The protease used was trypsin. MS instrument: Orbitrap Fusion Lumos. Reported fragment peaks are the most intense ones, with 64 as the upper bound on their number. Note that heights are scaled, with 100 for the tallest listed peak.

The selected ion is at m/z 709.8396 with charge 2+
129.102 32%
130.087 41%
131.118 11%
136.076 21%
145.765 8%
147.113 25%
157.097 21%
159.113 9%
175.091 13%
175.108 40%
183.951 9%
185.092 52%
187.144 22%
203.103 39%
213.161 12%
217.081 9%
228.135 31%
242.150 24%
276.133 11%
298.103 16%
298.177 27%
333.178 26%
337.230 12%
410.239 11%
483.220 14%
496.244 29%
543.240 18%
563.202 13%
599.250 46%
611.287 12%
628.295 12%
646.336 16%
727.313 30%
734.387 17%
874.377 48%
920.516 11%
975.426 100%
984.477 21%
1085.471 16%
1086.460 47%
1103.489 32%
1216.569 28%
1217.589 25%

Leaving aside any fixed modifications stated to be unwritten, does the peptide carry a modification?
No, nothing to report.

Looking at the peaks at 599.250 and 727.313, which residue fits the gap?
The residue mass of glutamine (Q) is 128.059, which matches the gap of 128.063.

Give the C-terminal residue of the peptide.
Lysine, i.e. K.

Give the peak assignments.
y1 +K: 147.113
y3 +GE: 333.178
y4 +Y: 496.244
y5 +C: 599.250
y6 +Q: 727.313
y7 +F: 874.377
y8 +T: 975.426
y9 +Q: 1103.489
y10 +L: 1216.569
b2 +TT: 203.103
y1-H2O: 129.102
y1-NH3: 130.087
y9-H2O: 1085.471
y9-NH3: 1086.460
y9-H2O 2+: 543.240
b2-H2O: 185.092
b3-H2O: 298.177
a2: 175.108
internal LQ: 242.150
internal FQ: 276.133
imm(Y): 136.076

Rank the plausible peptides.
TTLQTFQCYGEK, 99%

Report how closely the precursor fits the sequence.
The theoretical m/z is 709.8347, which gives an error of +7.0 ppm.

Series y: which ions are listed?
y1, y3, y4, y5, y6, y7, y8, y9 and y10.

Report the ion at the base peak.
m/z 975.426 is due to y8, that is, the last 8 residues (TFQCYGEK), charge 1+.

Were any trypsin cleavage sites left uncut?
The peptide contains none.